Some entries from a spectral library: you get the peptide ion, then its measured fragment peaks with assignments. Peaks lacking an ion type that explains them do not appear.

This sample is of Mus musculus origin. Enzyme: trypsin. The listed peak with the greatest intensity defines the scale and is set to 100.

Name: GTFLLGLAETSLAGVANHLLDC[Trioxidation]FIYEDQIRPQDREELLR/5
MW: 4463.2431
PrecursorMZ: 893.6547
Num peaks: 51
120.0809 87 imm F
143.1178 49 int(LG-CO)
171.1125 42 int(LG)
173.0921 15 int(AE-CO)
175.1188 19 y1
185.1279 11 int(LA)
201.0867 35 int(AE)
233.1645 18 int(FL-CO)
242.1494 30 int(QI)
261.1586 17 int(FL)
272.1596 10 int(SLA)
284.1959 17 int(LLG)
288.1340 100 b3-H2O
306.1444 51 b3
391.2341 27 a4
401.2166 13 b4-H2O
408.2394 25 y6++
419.2283 50 b4
504.3185 19 a5
514.3044 20 b5-H2O
518.2894 12 y12+++
532.3130 18 b5
556.6321 16 y13+++
571.3225 12 b6-H2O
578.3085 38 y9++
589.3314 10 b6
599.6461 23 y14+++
653.9997 59 y15+++
656.3584 13 y10++
684.4086 15 b7-H2O
691.6956 31 y16+++
740.7183 27 y17+++
776.9289 29 y12++
815.4686 10 y6
834.4468 16 y13++
898.9627 13 y14++
950.4666 10 y22+++
971.9882 14 y15-NH3++
980.4969 35 y15++
1012.1580 16 y24+++
1037.0349 10 y16++
1064.1893 49 y26+++
1087.8684 54 y27+++
1125.5629 20 y28+++
1154.5732 24 y29+++
1186.0778 62 y18++
1188.2549 27 y30+++
1231.2673 14 y31+++
1254.9442 12 y32+++
1300.1324 15 y20++
1517.7310 11 y24++
How sure: very likely, 85%

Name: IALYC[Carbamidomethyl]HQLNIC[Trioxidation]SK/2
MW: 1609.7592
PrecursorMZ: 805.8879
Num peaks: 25
101.0712 9 imm Q
110.0714 22 imm H
129.1022 47 y1-H2O
130.0862 33 y1-NH3
133.0424 5 imm C(cam)
136.0756 21 imm Y
147.1127 92 y1
157.1331 8 a2
185.1282 24 b2
216.1340 12 y2-H2O
228.1328 5 int(LN)
234.1445 100 y2
298.2115 6 b3
385.1380 68 y3
498.2210 10 y4
730.3708 6 a6
758.3612 7 b6
797.3749 8 prec-NH3++
886.4239 21 b7
999.5066 13 b8
1000.5028 13 b8 13C
1113.5540 22 b9
1209.6027 7 b10-NH3
1226.6340 21 b10
1227.6279 21 b10 13C
How sure: very likely, 90%

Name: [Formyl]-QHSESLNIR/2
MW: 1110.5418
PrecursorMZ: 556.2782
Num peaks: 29
101.0713 7 imm Q
102.0553 7 imm E
110.0715 88 imm H
112.0868 4 imm R-NH3
158.0918 7 y1-NH3
173.1288 11 int(SL-CO)
175.1189 33 y1
201.1224 11 int(SL)
225.0980 5 int(HS)
228.1354 4 int(LN)
266.1243 14 a2
276.1096 21 b2-H2O
277.0930 5 b2-NH3
288.2025 6 y2
294.1190 25 b2
353.1551 5 a3
363.1401 7 b3-H2O
381.1509 9 b3
385.2217 4 y3-NH3
469.2451 11 y8-H2O++
478.2496 17 y8++
515.3317 5 y4
547.2719 71 prec-H2O++
547.7649 11 prec-NH3++
579.2149 5 b5-H2O
602.3589 30 y5
731.4021 32 y6
800.4219 8 y7-H2O
818.4346 100 y7
How sure: very likely, 90%